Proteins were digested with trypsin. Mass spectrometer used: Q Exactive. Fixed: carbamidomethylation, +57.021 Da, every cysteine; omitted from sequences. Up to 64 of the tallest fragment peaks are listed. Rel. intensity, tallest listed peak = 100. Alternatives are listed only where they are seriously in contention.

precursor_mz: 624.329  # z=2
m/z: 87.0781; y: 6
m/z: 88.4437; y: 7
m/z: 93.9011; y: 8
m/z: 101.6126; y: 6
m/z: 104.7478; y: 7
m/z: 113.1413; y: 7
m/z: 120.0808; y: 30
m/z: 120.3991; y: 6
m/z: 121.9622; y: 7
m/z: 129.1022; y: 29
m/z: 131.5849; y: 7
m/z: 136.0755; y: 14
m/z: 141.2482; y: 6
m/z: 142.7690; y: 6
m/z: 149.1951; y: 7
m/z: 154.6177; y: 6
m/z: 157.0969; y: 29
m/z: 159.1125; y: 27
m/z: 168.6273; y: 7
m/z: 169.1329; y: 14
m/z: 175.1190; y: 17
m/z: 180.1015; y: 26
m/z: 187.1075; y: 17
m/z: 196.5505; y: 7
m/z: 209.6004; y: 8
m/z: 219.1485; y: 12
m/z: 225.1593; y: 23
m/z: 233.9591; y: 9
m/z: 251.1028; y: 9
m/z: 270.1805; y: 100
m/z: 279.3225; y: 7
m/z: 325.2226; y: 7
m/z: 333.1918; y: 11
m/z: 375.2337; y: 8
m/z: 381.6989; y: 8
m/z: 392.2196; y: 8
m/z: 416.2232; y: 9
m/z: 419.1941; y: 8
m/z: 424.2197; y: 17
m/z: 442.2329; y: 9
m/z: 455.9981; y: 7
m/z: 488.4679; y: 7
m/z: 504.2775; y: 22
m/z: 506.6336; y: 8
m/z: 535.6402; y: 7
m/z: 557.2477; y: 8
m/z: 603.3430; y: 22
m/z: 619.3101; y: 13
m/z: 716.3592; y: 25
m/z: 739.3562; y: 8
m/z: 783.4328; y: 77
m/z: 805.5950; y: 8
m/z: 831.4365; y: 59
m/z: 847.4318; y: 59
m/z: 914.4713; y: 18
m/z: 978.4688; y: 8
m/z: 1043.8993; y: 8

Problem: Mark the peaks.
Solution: a2 at 129.1022, b2 at 157.0969, y1 at 175.1190, b3 at 270.1805, y3 at 375.2337, y7-CH4SO++ at 392.2196, y7++ at 424.2197, y4 at 504.2775, y5 at 603.3430, y7-CH4SO at 783.4328, y7 at 847.4318, y8-CH4SO at 914.4713, y8 at 978.4688

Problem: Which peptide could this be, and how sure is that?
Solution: GVLMPM[Oxidation]VETVR
Confidence: 85%
Lower-ranked matches: GVLM[Oxidation]PMVETVR (confidence 15%)

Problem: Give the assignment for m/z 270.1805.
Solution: That peak, m/z 270.1805, is b3: the first 3 residues (GVL), charge 1+.